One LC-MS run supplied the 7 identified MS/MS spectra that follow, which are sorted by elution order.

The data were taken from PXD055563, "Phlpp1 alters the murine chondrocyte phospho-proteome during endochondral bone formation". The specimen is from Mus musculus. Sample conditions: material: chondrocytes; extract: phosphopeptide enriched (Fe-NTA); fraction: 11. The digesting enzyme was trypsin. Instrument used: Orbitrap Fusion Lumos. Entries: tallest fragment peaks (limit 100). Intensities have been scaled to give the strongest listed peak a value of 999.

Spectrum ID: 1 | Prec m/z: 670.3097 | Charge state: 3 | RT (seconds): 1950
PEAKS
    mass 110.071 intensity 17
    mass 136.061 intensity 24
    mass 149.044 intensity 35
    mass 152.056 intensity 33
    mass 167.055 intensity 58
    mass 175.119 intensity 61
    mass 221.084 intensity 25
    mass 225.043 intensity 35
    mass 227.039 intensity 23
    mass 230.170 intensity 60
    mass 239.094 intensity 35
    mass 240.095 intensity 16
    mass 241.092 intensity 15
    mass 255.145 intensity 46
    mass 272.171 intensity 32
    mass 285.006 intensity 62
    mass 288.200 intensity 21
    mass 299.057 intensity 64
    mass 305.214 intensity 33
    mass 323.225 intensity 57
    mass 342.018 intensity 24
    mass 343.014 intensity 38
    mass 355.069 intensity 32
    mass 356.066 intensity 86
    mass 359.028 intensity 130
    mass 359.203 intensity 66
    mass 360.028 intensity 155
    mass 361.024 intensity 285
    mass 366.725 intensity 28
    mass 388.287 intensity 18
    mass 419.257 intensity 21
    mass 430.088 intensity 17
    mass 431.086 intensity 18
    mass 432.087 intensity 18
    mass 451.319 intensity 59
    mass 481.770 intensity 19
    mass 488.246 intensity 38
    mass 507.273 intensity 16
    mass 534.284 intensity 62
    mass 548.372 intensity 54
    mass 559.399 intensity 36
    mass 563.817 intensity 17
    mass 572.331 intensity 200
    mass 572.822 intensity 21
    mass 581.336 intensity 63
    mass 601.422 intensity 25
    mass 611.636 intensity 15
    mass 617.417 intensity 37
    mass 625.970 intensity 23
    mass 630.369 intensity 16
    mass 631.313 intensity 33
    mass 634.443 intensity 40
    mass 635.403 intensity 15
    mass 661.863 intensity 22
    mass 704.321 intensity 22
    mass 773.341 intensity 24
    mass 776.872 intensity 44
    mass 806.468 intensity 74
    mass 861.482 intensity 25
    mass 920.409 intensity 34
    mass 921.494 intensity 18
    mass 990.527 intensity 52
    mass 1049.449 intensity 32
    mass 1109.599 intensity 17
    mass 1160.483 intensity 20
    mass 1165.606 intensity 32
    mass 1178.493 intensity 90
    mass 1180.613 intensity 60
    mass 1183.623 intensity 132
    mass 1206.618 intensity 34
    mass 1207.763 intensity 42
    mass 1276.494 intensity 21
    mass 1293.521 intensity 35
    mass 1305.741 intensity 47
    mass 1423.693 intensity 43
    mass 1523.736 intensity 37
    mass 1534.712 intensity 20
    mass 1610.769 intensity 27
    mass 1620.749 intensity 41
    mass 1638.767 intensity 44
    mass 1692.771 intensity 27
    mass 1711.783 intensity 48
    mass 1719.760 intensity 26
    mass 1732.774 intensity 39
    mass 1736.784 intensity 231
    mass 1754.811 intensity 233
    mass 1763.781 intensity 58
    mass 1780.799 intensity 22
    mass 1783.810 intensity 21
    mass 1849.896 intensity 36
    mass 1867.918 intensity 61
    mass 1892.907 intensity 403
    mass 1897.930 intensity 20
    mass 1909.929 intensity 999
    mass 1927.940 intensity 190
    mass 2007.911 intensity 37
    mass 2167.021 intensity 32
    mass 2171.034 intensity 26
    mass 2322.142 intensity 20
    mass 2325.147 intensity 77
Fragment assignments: 175.12 is y_1, 272.17 is y_2, 359.20 is y_3, 488.25 is y_4, 704.32 is y_6, 617.42 is b_2, 366.73 is b_3++, 861.48 is b_4, 990.53 is b_5, 255.15 is y_2-NH3, 773.34 is y_7-H3PO4, 920.41 is y_8-H3PO4, 1049.45 is y_9-H3PO4, 1178.49 is y_10-H3PO4, 1293.52 is y_11-H3PO4, 1206.62 is b_7-H3PO4, 1638.77 is b_11-H3PO4, 2007.91 is prec, 305.21 is tag ion
Call: (tmtpro)-RRDEEFS(ph)SEESPR selected as M+1 (prob. 0.85)

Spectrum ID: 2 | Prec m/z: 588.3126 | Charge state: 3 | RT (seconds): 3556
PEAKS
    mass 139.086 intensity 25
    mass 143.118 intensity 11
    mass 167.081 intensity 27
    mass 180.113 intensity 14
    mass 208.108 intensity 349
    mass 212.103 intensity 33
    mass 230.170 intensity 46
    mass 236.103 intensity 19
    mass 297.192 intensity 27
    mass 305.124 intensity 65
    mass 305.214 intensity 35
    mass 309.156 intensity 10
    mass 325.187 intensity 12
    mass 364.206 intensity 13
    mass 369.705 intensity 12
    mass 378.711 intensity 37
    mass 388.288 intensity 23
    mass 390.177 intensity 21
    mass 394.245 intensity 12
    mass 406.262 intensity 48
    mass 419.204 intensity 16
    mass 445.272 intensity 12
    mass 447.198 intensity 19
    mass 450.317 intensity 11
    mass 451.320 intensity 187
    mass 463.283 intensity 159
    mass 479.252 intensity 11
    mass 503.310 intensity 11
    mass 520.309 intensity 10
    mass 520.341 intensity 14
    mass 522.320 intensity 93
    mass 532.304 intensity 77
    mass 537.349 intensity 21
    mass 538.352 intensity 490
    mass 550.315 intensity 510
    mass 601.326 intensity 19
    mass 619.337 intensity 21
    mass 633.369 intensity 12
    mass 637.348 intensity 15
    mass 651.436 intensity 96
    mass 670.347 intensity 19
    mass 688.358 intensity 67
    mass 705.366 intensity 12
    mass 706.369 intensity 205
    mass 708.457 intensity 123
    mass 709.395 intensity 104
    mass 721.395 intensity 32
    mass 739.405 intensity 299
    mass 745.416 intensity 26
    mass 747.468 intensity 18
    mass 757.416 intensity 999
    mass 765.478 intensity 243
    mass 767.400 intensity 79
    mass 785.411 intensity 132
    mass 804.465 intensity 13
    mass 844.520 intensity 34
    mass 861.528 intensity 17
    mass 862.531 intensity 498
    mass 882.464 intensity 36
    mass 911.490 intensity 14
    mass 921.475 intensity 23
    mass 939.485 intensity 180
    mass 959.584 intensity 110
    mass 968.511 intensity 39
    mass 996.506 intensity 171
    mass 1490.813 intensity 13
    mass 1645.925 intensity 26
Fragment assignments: 451.32 is y_1, 538.35 is y_2, 651.44 is y_3, 708.46 is y_4, 765.48 is y_5, 862.53 is y_6, 959.58 is y_7, 406.26 is b_1, 463.28 is b_2, 550.32 is b_3, 637.35 is b_4, 520.34 is y_2-H2O, 747.47 is y_5-H2O, 844.52 is y_6-H2O, 445.27 is b_2-H2O, 532.30 is b_3-H2O, 619.34 is b_4-H2O, 706.37 is b_5-H3PO4, 522.32 is a_3, 212.10 is int(PGG), 309.16 is int(PPGG), 325.19 is int(PGGL), 305.21 is tag ion
Call: (tmtpro)-TGSSS(ph)PPGGLSK(tmtpro) (prob. 0.99)

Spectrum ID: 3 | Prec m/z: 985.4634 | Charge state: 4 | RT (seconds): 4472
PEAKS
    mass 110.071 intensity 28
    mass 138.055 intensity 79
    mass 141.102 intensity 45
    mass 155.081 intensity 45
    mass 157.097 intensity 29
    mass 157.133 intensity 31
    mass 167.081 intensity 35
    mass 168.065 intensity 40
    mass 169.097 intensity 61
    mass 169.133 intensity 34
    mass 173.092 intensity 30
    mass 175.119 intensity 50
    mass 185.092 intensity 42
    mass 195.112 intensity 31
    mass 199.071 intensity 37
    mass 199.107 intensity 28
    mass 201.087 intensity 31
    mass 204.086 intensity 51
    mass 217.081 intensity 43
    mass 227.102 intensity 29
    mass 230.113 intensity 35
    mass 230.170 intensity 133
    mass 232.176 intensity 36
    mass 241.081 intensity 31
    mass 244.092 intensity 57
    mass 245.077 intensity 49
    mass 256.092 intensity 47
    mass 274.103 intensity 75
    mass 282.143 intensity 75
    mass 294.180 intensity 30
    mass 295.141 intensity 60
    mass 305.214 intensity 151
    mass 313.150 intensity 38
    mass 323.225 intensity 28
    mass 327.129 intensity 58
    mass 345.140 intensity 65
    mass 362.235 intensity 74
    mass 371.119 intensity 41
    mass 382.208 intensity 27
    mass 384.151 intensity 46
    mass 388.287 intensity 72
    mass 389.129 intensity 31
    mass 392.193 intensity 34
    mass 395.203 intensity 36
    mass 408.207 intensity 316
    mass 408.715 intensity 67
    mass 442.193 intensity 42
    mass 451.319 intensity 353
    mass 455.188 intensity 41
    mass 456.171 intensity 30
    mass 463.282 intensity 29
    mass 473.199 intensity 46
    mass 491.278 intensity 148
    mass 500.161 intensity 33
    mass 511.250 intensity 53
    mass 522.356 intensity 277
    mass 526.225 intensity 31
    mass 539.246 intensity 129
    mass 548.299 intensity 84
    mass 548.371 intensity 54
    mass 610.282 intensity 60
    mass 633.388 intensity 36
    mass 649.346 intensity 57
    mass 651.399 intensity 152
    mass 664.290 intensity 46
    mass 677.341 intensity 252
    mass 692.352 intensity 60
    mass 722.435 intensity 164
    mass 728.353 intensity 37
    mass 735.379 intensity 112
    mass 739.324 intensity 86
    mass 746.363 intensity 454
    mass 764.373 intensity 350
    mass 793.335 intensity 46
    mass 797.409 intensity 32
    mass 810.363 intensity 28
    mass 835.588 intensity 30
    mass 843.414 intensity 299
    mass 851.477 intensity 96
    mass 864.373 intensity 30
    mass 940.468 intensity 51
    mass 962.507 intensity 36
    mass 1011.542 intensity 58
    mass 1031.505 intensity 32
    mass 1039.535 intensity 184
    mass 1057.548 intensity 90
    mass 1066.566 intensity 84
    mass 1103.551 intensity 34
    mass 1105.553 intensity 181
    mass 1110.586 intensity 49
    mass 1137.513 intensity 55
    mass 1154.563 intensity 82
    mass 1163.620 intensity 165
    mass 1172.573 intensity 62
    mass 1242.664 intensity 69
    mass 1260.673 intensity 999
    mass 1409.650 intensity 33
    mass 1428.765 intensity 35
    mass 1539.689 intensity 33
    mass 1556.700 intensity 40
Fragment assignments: 451.32 is y_1, 522.36 is y_2, 651.40 is y_3, 722.44 is y_4, 851.48 is y_5, 1066.57 is y_7, 1163.62 is y_8, 1260.67 is y_9, 1428.77 is y_11, 362.24 is b_1, 491.28 is b_2, 548.30 is b_3, 677.34 is b_4, 764.37 is b_5, 1057.55 is b_8, 1172.57 is b_9, 633.39 is y_3-H2O, 962.51 is y_6-NH3, 1242.66 is y_9-H2O, 746.36 is b_5-H2O, 843.41 is b_6-H2O, 940.47 is b_7-H2O, 1039.54 is b_8-H2O, 1154.56 is b_9-H2O, 1556.70 is b_13-H3PO4, 463.28 is a_2, 649.35 is a_4, 141.10 is int(PA-CO), 155.08 is int(AT-H2O), 157.10 is int(SP-CO), 167.08 is int(SP-H2O), 169.10 is int(PA), 173.09 is int(AT), 185.09 is int(SP), 195.11 is int(PP), 199.07 is int(ES-H2O), 199.11 is int(EP-CO), 201.09 is int(EA), 217.08 is int(ES), 227.10 is int(EP), 230.11 is int(GAT), 244.09 is int(GDA), 245.08 is int(DE), 256.09 is int(GES-H2O), 274.10 is int(GES), 282.14 is int(SPP), 294.18 is int(PPV), 295.14 is int(PSQ-H2O), 313.15 is int(PSQ), 327.13 is int(SQE-H2O), 345.14 is int(SQE), 442.19 is int(PSQE), 539.25 is int(PPSQE), 610.28 is int(PPSQEA), 305.21 is tag ion
Call: (tmtpro)-GEGESPPVN(deam)GT(ph)DEAAGATGDAIEPAPPSQEAEAK(tmtpro) (prob. 0.90)

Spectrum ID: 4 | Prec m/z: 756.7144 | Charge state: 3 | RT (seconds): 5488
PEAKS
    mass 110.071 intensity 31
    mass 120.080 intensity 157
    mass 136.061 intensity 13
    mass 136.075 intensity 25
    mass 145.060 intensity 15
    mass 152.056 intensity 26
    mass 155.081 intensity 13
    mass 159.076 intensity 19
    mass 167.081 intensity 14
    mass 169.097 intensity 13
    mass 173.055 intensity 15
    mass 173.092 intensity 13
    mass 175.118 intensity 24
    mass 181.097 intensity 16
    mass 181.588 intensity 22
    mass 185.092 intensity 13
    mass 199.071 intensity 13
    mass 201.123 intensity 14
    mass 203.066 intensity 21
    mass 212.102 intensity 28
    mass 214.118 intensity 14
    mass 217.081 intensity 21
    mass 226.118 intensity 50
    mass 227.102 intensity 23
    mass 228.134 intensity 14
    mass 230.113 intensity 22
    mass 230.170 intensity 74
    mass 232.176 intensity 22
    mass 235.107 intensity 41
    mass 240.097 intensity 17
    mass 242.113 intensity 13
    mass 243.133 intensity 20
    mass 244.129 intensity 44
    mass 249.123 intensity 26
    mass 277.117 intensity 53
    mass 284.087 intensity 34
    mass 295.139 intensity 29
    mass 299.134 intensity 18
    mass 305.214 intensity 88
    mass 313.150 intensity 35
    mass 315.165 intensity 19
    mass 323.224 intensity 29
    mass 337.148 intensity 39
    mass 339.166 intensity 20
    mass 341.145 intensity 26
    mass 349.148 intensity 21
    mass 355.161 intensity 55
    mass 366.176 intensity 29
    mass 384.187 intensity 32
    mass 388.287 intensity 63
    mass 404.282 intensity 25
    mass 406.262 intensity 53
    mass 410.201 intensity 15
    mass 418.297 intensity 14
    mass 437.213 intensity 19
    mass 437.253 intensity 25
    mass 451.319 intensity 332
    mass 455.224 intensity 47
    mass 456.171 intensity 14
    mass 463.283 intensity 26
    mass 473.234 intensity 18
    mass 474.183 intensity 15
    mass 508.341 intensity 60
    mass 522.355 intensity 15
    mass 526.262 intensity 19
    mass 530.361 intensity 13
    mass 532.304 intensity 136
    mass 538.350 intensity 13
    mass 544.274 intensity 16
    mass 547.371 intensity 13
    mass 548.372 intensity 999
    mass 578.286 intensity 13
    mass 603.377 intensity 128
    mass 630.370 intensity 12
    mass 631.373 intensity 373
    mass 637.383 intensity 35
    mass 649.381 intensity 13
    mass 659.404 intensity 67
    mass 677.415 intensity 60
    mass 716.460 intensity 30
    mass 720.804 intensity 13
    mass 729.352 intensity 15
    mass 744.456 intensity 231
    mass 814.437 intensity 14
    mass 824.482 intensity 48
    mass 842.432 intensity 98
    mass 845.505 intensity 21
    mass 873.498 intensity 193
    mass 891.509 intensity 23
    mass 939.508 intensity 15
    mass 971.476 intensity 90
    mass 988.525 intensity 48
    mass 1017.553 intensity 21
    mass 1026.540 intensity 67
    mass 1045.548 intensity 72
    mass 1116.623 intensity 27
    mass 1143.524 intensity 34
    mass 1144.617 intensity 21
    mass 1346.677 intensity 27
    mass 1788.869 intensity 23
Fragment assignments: 451.32 is y_1, 548.37 is y_2, 677.42 is y_3, 824.48 is y_4, 939.51 is y_5, 1026.54 is y_6, 406.26 is b_1, 463.28 is b_2, 729.35 is b_4, 842.43 is b_5, 971.48 is b_6, 1143.52 is b_8, 530.36 is y_2-H2O, 659.40 is y_3-H2O, 532.30 is b_3-H3PO4, 631.37 is b_4-H3PO4, 744.46 is b_5-H3PO4, 873.50 is b_6-H3PO4, 988.53 is b_7-H3PO4, 1045.55 is b_8-H3PO4, 1144.62 is b_9-H3PO4, 1346.68 is b_11-H3PO4, 814.44 is a_5, 145.06 is int(N(deam)G-CO), 173.06 is int(N(deam)G), 203.07 is int(SD), 226.12 is int(GVS-H2O), 227.10 is int(EP), 243.13 is int(LE), 244.13 is int(GVS), 249.12 is int(FE-CO), 277.12 is int(FE), 120.08 is imm(F), 305.21 is tag ion
Call: (tmtpro)-TGS(ph)VLEN(deam)GVSDFEPK(tmtpro) (prob. 0.90)

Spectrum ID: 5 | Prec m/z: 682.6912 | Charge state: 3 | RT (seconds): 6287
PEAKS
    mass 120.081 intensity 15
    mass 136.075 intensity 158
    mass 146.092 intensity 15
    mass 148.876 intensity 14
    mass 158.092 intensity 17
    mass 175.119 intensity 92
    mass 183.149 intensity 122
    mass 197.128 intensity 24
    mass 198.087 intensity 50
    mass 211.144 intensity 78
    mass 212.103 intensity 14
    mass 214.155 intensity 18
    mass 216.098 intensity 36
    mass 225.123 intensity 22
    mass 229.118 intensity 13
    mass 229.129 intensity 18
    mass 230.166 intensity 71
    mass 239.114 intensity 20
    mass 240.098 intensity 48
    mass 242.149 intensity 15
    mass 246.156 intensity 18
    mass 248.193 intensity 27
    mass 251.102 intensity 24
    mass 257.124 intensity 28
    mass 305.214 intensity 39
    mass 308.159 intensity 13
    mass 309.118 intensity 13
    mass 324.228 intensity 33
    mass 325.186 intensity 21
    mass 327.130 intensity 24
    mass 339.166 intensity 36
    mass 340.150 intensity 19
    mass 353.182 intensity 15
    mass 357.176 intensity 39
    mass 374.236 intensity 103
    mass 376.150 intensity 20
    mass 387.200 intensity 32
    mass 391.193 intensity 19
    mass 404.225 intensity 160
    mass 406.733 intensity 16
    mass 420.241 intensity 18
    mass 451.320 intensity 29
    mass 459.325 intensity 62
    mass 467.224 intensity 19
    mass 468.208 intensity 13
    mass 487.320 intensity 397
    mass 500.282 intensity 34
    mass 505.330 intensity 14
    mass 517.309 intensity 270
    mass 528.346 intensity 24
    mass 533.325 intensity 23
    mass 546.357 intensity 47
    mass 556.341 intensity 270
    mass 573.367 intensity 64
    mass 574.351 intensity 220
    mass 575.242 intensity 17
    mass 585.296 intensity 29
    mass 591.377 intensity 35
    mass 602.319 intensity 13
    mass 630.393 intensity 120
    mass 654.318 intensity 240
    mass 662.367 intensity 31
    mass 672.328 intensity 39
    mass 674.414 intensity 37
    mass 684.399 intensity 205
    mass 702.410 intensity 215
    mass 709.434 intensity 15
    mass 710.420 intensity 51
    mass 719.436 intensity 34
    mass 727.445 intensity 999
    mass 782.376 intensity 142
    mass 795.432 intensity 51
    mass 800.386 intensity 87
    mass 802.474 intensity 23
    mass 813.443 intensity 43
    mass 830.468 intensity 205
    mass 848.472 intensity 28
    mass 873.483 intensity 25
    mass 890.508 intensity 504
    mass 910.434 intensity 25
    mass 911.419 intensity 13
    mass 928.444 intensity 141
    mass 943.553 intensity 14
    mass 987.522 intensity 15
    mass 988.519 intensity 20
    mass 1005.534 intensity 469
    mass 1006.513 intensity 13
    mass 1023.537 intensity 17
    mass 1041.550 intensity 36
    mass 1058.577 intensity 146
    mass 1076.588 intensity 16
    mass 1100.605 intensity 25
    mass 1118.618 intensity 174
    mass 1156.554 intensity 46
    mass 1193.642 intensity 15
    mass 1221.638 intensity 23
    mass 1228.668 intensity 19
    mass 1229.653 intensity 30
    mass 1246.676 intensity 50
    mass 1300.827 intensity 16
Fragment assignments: 175.12 is y_1, 246.16 is y_2, 404.23 is y_4, 517.31 is y_5, 630.39 is y_6, 727.45 is y_7, 890.51 is y_8, 1005.53 is y_9, 1118.62 is y_10, 1246.68 is y_11, 585.30 is b_2, 672.33 is b_3, 800.39 is b_4, 928.44 is b_5, 1156.55 is b_7, 158.09 is y_1-NH3, 229.13 is y_2-NH3, 387.20 is y_4-NH3, 500.28 is y_5-NH3, 709.43 is y_7-H2O, 710.42 is y_7-NH3, 873.48 is y_8-NH3, 987.52 is y_9-H2O, 1100.61 is y_10-H2O, 1228.67 is y_11-H2O, 1229.65 is y_11-NH3, 487.32 is b_2-H3PO4, 574.35 is b_3-H3PO4, 654.32 is b_3-H2O, 702.41 is b_4-H3PO4, 782.38 is b_4-H2O, 830.47 is b_5-H3PO4, 910.43 is b_5-H2O, 911.42 is b_5-NH3, 943.55 is b_6-H3PO4, 1058.58 is b_7-H3PO4, 1221.64 is b_8-H3PO4, 1023.54 is prec++, 183.15 is int(PI-CO), 198.09 is int(SQ-H2O), 211.14 is int(PI), 214.16 is int(QL-CO), 216.10 is int(SQ), 229.12 is int(LD), 242.15 is int(QL), 257.12 is int(QQ), 324.23 is int(PIL), 357.18 is int(QLD), 376.15 is int(DYP), 136.08 is imm(Y), 305.21 is tag ion
Call: (tmtpro)-S(ph)LSQQLDYPILGTAR (prob. 0.99)

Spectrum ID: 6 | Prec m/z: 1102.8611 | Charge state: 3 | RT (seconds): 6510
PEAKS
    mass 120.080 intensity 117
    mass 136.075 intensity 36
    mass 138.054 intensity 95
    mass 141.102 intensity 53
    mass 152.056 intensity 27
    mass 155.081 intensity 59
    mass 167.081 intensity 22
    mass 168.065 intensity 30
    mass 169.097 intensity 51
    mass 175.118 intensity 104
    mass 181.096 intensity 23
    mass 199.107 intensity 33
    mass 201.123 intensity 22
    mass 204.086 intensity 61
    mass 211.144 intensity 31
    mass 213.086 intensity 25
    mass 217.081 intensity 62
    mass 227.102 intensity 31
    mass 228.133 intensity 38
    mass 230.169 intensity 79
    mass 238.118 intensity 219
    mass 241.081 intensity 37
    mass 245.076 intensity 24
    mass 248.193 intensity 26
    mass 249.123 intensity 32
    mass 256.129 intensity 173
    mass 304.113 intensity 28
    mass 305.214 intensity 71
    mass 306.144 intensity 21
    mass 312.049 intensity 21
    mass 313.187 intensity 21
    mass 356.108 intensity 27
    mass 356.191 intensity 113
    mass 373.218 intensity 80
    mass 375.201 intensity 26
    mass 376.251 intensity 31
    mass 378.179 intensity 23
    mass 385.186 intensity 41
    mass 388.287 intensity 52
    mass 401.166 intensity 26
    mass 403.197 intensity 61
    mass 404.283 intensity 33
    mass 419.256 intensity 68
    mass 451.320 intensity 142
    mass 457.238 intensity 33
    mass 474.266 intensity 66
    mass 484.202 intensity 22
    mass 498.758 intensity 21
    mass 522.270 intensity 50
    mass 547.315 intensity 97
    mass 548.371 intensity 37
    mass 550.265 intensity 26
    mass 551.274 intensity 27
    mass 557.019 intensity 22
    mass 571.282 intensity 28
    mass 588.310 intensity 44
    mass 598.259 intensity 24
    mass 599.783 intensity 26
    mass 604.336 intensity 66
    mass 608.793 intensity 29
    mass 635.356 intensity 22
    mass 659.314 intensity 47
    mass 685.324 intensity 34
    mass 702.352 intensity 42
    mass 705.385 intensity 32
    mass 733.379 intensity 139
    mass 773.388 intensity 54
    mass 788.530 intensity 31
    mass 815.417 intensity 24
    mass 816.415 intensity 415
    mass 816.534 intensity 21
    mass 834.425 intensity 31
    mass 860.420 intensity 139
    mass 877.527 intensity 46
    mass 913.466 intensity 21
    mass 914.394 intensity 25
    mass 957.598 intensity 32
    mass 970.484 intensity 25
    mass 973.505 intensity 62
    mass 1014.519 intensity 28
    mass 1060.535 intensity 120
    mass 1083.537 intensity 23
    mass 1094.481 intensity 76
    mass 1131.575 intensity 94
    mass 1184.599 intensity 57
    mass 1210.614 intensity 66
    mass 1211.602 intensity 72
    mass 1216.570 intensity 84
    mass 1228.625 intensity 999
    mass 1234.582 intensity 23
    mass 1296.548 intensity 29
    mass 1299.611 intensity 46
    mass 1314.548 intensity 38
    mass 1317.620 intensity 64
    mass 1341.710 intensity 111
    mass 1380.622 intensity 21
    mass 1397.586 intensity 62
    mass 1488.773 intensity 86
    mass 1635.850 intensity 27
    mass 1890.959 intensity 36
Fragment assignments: 175.12 is y_1, 373.22 is y_3, 474.27 is y_4, 588.31 is y_5, 702.35 is y_6, 773.39 is y_7, 860.42 is y_8, 973.51 is y_9, 1060.54 is y_10, 1131.58 is y_11, 1228.63 is y_12, 1341.71 is y_13, 1488.77 is y_14, 1635.85 is y_15, 1890.96 is y_18, 419.26 is b_1, 547.32 is b_2, 604.34 is b_3, 733.38 is b_4, 914.39 is b_5, 1314.55 is b_9, 356.19 is y_3-NH3, 457.24 is y_4-NH3, 571.28 is y_5-NH3, 685.32 is y_6-NH3, 1210.61 is y_12-H2O, 1211.60 is y_12-NH3, 816.42 is b_5-H3PO4, 913.47 is b_6-H3PO4, 1014.52 is b_7-H3PO4, 1094.48 is b_7-H2O, 1216.57 is b_9-H3PO4, 1296.55 is b_9-H2O, 1317.62 is b_10-H3PO4, 1397.59 is b_10-H2O, 705.39 is a_4, 141.10 is int(PA-CO), 155.08 is int(PG), 169.10 is int(PA), 181.10 is int(PT-H2O), 199.11 is int(PT), 201.12 is int(SL), 211.14 is int(LP), 217.08 is int(DT), 238.12 is int(TPG-H2O), 249.12 is int(TF), 256.13 is int(TPG), 304.11 is int(TSD), 306.14 is int(GTF), 401.17 is int(PTSD), 403.20 is int(PGTF), 550.27 is int(PGTFF), 120.08 is imm(F), 305.21 is tag ion
Call: (tmtpro)-NQGET(ph)PTSDTPGTFFLPASLSANNTPTR selected as M+1 (prob. 0.90)

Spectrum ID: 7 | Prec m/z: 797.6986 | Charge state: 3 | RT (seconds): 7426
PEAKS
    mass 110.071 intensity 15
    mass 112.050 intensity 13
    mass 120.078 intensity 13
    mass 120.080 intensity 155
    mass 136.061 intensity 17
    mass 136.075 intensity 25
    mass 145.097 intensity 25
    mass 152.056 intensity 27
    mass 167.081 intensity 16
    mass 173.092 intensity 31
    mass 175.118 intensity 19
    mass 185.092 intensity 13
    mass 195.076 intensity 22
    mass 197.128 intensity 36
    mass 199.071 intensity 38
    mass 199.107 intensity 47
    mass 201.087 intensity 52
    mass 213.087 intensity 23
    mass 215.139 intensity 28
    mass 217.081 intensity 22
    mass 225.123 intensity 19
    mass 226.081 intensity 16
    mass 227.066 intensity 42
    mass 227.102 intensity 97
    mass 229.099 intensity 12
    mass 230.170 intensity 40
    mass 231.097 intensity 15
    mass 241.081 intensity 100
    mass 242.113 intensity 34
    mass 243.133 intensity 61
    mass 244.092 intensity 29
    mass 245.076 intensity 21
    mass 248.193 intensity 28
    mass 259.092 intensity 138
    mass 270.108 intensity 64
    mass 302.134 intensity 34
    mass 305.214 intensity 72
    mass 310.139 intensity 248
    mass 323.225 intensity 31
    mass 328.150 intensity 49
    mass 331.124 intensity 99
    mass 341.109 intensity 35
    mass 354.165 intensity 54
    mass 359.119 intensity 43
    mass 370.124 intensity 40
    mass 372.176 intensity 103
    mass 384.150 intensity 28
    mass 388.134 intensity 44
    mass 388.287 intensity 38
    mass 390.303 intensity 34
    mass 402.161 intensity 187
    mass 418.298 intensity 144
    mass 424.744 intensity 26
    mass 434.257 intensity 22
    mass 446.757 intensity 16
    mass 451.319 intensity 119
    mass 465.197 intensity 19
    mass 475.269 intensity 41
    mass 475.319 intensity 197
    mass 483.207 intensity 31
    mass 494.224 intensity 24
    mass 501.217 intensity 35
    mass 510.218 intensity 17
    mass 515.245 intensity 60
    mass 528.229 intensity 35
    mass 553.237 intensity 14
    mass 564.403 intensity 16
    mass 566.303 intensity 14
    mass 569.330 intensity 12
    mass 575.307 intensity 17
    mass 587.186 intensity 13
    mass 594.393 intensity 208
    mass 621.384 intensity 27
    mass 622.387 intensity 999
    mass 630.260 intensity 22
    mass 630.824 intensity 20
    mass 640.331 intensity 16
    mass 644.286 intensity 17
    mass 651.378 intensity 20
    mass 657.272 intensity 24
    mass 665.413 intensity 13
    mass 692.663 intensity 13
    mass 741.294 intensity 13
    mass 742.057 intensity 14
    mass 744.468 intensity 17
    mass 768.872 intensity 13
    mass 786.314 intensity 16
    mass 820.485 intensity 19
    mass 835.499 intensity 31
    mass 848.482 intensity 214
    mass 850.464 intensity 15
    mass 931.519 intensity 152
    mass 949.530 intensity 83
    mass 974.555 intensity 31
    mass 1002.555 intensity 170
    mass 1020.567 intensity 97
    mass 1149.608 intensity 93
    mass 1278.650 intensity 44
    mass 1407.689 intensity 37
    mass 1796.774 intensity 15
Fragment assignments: 418.30 is b_1, 475.32 is b_2, 622.39 is b_3, 848.48 is b_5, 949.53 is b_6, 1020.57 is b_7, 1149.61 is b_8, 1278.65 is b_9, 1407.69 is b_10, 244.09 is y_2-H2O, 245.08 is y_2-NH3, 331.12 is y_3-H3PO4, 402.16 is y_4-H3PO4, 515.25 is y_5-H3PO4, 644.29 is y_6-H3PO4, 931.52 is b_6-H2O, 1002.56 is b_7-H2O, 390.30 is a_1, 594.39 is a_3, 820.49 is a_5, 145.10 is int(TA-CO), 173.09 is int(TA), 199.11 is int(PE-CO), 201.09 is int(AE), 213.09 is int(ET-H2O), 215.14 is int(EL-CO), 225.12 is int(EL-H2O), 227.10 is int(PE), 231.10 is int(ET), 241.08 is int(EE-H2O), 243.13 is int(EL), 259.09 is int(EE), 302.13 is int(ETA), 310.14 is int(PET-H2O), 328.15 is int(PET), 354.17 is int(EEL-H2O), 370.12 is int(EEE-H2O), 372.18 is int(EEL), 388.13 is int(EEE), 501.22 is int(EEEL), 528.23 is int(PETAE), 657.27 is int(PETAEE), 120.08 is imm(F), 305.21 is tag ion
Call: (tmtpro)-IGFPETAEEELEEIAS(ph)EN (prob. 0.99)